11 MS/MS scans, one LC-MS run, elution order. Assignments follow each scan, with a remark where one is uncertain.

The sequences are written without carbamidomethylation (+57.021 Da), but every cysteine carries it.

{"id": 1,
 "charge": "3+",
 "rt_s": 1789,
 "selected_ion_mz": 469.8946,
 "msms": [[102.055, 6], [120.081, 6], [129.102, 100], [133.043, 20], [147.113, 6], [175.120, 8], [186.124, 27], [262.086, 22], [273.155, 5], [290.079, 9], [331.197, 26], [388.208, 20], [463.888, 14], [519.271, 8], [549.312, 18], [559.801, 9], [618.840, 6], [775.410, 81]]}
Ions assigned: y1 +R at 175.120, y4 +VQF at 549.312, y6 +PE at 775.410, y6++ at 388.208, y10++ at 559.801, b2 +CE at 290.079, a1 at 133.043, a2 at 262.086, p-H2O+++ at 463.888, internal GK at 186.124, internal SGK at 273.155, imm(E) at 102.055, imm(F) at 120.081
Call: CEASGKPEVQFR
Confidence: 90%

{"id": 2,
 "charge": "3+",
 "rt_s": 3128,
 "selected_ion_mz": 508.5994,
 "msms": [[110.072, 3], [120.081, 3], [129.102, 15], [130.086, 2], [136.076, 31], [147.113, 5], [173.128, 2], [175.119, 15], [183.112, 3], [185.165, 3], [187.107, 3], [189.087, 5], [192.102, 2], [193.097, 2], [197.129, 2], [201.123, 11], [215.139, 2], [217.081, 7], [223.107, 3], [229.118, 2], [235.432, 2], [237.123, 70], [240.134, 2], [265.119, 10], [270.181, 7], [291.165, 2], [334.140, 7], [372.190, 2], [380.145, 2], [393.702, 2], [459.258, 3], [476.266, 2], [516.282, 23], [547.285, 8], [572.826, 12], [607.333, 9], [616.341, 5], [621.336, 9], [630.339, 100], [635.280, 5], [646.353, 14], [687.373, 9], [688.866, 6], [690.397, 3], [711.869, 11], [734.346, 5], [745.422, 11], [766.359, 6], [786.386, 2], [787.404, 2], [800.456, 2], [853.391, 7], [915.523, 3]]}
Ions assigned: y1 +K at 147.113, y10++ at 572.826, y11++ +D at 630.339, y12++ +Y at 711.869, b2 +TY at 265.119, b3 +D at 380.145, y1-H2O at 129.102, y1-NH3 at 130.086, y11-H2O++ at 621.336, a2 at 237.123, internal SV at 187.107, imm(Y) at 136.076
Call: TYDKDNIPSVIMK
Confidence: 75%
Not ruled out: something else, probability 25%
Likely co-fragmented peptide: VGIVGNLASGK [z=2] - b3 at 270.181, y3 at 291.165, y7 at 646.353, y8 at 745.422, y10 at 915.523

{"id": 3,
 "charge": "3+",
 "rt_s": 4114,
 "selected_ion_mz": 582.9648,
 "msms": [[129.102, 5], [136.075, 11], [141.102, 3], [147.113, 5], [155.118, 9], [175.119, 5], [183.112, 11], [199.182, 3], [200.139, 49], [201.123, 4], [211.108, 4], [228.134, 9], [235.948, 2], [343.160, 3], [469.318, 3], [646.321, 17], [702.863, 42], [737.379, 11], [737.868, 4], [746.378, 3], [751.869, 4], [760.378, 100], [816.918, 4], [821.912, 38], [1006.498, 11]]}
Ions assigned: y1 +R at 175.119, y10++ at 646.321, y11++ +I at 702.863, y12++ +D at 760.378, y13++ +L at 816.918, b2 +NL at 228.134, b3 +D at 343.160, y12-NH3++ at 751.869, b2-NH3 at 211.108, a2 at 200.139, internal SL-H2O at 183.112, internal SL at 201.123
Call: NLDIRCIRSLNGCR
Confidence: 90%

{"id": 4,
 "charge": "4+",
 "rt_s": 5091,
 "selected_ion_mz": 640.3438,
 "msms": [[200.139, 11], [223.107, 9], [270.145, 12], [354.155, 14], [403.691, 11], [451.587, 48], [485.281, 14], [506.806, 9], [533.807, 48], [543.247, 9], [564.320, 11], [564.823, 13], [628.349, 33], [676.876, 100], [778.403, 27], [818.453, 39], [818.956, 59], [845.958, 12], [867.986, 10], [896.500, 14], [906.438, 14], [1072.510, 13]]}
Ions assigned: y9++ at 506.806, y10++ +D at 564.320, y11++ +Q at 628.349, y12++ +P at 676.876, y12+++ at 451.587, y15++ +PSV at 818.453, y16++ +V at 867.986, b7-H2O++ at 354.155, b8-H2O++ at 403.691, b9-NH3 at 906.438, a2 at 200.139, y10++ M+1 at 564.823, y15++ M+1 at 818.956
Call: QVASDSHVVPSVPQDVPAFVRPAR
Confidence: 90%

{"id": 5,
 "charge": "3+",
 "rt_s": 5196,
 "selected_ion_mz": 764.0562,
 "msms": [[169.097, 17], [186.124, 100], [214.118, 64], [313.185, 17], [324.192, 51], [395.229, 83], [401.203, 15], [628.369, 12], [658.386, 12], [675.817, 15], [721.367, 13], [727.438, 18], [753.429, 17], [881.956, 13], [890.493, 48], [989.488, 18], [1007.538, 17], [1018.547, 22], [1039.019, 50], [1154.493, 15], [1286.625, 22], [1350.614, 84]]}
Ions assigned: y6 at 721.367, y10 at 1154.493, y12 +PV at 1350.614, y12++ at 675.817, y18++ at 989.488, y19++ +V at 1039.019, b2 +NV at 214.118, b3 +V at 313.185, a2 at 186.124, internal SEAL at 401.203
Call: NVVSEALKVPVSEGCSQALM[Oxidation]R
Confidence: 90%

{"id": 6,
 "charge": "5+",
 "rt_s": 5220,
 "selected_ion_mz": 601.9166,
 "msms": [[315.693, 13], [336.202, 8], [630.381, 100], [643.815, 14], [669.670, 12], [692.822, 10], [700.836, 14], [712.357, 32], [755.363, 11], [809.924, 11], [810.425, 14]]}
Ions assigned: y6 at 630.381, y6++ at 315.693, b11++ at 643.815, b12++ +N at 700.836
Call: NKDEEEKLVSNNILHNQQELPTALTK
Confidence: 60%
Not ruled out: something else, probability 40%

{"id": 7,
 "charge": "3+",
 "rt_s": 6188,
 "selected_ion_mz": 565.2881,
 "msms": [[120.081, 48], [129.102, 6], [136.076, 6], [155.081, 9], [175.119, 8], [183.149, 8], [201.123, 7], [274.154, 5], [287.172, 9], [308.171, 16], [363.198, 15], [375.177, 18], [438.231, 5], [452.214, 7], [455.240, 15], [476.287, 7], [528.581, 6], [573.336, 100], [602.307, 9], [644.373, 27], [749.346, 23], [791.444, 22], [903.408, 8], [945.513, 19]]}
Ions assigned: y1 +R at 175.119, y4 +RLE at 573.336, y4++ at 287.172, y6 +AF at 791.444, b2 +IS at 201.123, b9 at 903.408, y7-NH3++ at 438.231, imm(F) at 120.081
Call: ISENTAEGTAFRLER
Confidence: 50%
Not ruled out: RNYNNTWTRLAER, probability 5%; something else, probability 45%

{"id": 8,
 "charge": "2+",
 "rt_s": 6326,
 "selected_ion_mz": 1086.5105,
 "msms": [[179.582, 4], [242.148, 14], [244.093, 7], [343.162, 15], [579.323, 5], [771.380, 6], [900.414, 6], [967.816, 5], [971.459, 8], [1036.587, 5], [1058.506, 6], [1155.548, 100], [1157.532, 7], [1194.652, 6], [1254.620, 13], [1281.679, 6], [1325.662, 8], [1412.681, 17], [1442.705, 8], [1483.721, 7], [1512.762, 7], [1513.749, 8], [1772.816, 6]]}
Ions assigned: y5 at 771.380, y6 +E at 900.414, y7 +A at 971.459, y8 +S at 1058.506, y9 +P at 1155.548, y10 +V at 1254.620, y11 +A at 1325.662, y12 +S at 1412.681, y13 +A at 1483.721, y15 +CE at 1772.816, internal LQ at 242.148
Call: GTLQCEASAVPSAEFQWYK
Confidence: 99%

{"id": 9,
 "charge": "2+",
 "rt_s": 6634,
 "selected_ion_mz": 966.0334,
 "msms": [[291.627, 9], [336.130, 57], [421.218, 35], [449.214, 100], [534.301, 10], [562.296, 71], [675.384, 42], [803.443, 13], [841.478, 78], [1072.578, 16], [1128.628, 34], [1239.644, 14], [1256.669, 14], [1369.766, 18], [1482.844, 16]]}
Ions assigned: y7 at 841.478, y10 +SSI at 1128.628, y11 +Q at 1256.669, y12 +L at 1369.766, y13 +L at 1482.844, b3 +[Gln->pyro-Glu]-QSH at 336.130, b4 +L at 449.214, b5 +L at 562.296, b6 +L at 675.384, b7 +Q at 803.443, y11-NH3 at 1239.644, b10-H2O at 1072.578, a4 at 421.218, a5 at 534.301
Call: [Gln->pyro-Glu]-QSHLLLQSSIPDQQLLK
Confidence: 85%
Not ruled out: something else, probability 15%

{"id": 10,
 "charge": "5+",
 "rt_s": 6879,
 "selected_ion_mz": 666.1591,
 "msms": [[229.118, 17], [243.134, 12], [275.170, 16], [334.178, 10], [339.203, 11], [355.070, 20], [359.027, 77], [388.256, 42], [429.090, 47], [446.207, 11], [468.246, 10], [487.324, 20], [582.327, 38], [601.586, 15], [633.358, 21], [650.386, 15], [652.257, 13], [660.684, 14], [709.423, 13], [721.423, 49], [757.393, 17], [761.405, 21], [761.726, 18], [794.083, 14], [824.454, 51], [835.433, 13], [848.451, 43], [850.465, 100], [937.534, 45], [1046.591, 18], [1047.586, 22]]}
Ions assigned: y2 +QK at 275.170, y3 +I at 388.256, y4 +V at 487.324, y5 +Y at 650.386, y6 +A at 721.423, y7 +E at 850.465, y9 +PV at 1046.591, b2 +DI at 229.118, b5 +KPQ at 582.327, b7 +LE at 824.454, b8 +L at 937.534, y5-NH3 at 633.358, b3-H2O at 339.203, internal LE at 243.134, internal AYV at 334.178, internal PQLE at 468.246, y9 M+1 at 1047.586
Call: DIKPQLELIEDEEKLKETEPVEAYVIQK
Confidence: 90%

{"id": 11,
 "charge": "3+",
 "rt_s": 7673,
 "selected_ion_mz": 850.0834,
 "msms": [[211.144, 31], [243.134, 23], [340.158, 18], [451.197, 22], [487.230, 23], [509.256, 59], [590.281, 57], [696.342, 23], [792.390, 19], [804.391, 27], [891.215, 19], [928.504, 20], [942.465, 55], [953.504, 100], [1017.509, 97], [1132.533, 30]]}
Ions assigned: y3 +EM[Oxidation]R at 451.197, y6 +EVL at 792.390, y8 +PQ at 1017.509, y8++ at 509.256, y9 +D at 1132.533, b2 +IE at 243.134, b6 at 696.342, b8 +FV at 942.465, y8-CH4SO at 953.504, internal PL at 211.144, internal PNQF at 487.230, internal PLYTD at 590.281
Call: IENPNQFVPLYTDPQEVLEM[Oxidation]R
Confidence: 90%

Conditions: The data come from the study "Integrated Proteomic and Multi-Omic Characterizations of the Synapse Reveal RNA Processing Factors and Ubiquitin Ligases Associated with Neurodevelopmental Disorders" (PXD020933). Species in the dataset: Homo sapiens and Mus musculus. Digestion protease: trypsin. MS/MS on Q Exactive, fragmentation by HCD.